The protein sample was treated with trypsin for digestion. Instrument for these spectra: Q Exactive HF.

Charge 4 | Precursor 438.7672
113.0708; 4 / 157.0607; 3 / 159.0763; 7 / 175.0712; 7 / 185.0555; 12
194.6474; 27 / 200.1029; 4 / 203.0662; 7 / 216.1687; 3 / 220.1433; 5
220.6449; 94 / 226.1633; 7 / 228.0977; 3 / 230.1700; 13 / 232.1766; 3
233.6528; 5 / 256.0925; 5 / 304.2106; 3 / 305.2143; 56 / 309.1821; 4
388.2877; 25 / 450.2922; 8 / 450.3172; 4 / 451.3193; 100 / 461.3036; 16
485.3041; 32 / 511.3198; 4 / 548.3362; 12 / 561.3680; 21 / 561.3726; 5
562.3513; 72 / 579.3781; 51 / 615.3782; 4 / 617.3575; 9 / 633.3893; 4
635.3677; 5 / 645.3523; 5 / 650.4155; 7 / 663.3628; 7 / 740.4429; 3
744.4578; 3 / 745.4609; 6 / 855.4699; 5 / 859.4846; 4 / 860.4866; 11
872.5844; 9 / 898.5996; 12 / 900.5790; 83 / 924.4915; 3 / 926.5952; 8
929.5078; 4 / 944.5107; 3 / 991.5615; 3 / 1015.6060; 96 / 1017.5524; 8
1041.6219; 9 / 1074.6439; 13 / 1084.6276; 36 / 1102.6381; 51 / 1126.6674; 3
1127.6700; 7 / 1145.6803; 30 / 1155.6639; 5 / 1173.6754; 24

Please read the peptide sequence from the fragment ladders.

With m/z 438.7672 and charge 4+, the precursor has a neutral mass of 1751.040 Da.

y series, read from the C-terminus, beginning at water plus a proton (19.018):
y1 451.3193: +432.3015 = K(+304.21)
y2 579.3781: +128.0588 = Q
y3 650.4155: +71.0374 = A
Taking the last y ion from MH+ leaves 1101.63 = an unresolved gap

b ions read from the N-terminal end; the starting point is a proton (1.007):
b2 900.5790: +899.5717 = tentatively K(+304.21) + Y, after taking off the terminal +304.21, order unknown
b3 1015.6060: +115.0270 = D
b4 1102.6381: +87.0321 = S
b5 1173.6754: +71.0373 = A
Between the last b ion and the whole peptide (MH+ - H2O): 560.36 = tentatively K(+304.21) + Q, order unknown

That gives {899.5717}DSAQK(+304.21); these steps do not settle the rest.

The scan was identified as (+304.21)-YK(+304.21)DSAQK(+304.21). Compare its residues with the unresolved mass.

Gap 899.5717 -> (+304.21)-YK(+304.21) (899.573)
Whole peptide: calculated 1751.040 Da, measured 1751.040.

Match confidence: 99%
Marked peaks: {"159.0763": "SA internal", "175.0712": "DS-28 internal", "185.0555": "DS-18 internal", "200.1029": "AQ internal", "203.0662": "DS internal", "226.1633": "y1^2+", "305.2143": "tag ion", "451.3193": "y1", "548.3362": "K(+304.21)D internal", "561.3680": "y2-18", "562.3513": "y2-17", "579.3781": "y2", "617.3575": "K(+304.21)DS-18 internal", "633.3893": "y3-17", "635.3677": "K(+304.21)DS internal", "650.4155": "y3", "872.5844": "a2", "900.5790": "b2", "1015.6060": "b3", "1074.6439": "a4", "1084.6276": "b4-18", "1102.6381": "b4", "1145.6803": "a5", "1155.6639": "b5-18", "1173.6754": "b5"}